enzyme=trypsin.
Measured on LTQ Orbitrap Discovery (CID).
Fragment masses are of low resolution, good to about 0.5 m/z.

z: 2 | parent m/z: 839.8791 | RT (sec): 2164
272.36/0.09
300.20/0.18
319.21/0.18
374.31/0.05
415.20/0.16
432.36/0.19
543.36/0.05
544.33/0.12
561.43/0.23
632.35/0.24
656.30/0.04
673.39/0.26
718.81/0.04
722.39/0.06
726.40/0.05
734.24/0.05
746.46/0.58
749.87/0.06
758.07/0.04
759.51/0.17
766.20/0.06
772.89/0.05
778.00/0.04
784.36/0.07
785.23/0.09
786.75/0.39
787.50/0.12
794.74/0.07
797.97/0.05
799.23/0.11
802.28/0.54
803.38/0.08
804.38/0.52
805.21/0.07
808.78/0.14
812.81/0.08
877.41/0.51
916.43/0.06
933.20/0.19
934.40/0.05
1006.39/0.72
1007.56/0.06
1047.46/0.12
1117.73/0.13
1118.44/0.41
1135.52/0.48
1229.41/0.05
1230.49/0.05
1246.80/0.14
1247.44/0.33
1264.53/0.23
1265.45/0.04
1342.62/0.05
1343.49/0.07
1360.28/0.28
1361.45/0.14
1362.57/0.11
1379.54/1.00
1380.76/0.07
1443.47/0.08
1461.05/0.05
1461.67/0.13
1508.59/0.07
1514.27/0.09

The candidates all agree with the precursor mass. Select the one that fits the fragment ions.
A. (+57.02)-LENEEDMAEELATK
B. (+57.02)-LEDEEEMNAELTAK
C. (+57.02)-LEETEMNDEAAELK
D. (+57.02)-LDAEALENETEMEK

B fits best.

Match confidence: 0.85
Assigned peaks: 300.20 (b2), 319.21 (y3), 415.20 (b3), 432.36 (y4), 543.36 (y5-18), 544.33 (y5-17 or b4), 561.43 (y5), 632.35 (y6), 673.39 (b5), 746.46 (y7), 784.36 (b6-18), 785.23 (b6-17), 802.28 (b6), 803.38 (b6 M+1), 877.41 (y8), 933.20 (b7), 1006.39 (y9), 1007.56 (y9 M+1), 1047.46 (b8), 1118.44 (b9), 1135.52 (y10), 1229.41 (b10-18), 1230.49 (b10-17), 1247.44 (b10), 1264.53 (y11), 1265.45 (y11 M+1), 1342.62 (b11-18), 1343.49 (b11-17), 1379.54 (y12), 1443.47 (b12-18), 1461.67 (b12), 1508.59 (y13)